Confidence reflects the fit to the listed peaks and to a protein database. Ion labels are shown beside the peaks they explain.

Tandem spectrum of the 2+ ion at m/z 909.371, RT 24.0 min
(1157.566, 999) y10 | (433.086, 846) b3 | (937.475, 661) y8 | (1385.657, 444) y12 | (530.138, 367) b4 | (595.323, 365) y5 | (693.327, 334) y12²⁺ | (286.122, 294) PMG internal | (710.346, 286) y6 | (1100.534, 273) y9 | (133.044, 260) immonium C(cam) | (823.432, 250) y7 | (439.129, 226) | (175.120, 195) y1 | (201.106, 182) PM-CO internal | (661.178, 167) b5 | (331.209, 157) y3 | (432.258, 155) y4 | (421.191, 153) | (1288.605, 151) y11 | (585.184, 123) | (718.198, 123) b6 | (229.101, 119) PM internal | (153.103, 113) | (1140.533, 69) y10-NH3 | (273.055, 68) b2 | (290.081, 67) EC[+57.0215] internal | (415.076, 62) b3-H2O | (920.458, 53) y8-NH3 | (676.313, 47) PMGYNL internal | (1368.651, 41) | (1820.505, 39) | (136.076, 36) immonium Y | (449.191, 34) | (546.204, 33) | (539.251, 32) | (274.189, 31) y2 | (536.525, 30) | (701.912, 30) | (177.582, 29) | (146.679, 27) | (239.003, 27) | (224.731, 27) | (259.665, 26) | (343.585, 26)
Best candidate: C[+39.9949]EC[+57.0215]PMGYNLDYTGVR
How sure: 75%

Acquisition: The material is from Homo sapiens. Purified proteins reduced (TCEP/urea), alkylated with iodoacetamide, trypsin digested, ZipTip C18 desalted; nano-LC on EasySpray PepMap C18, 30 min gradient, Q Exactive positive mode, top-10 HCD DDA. Sample conditions: strain: HEK293T; material: recombinant protein purified from conditioned medium; genotype: POGLUT2 and POGLUT3 double knockout; protein: FBN2 C-terminal fragment. Proteins were cut into peptides with trypsin. The measurements used Q Exactive as the mass spectrometer and HCD for fragmentation.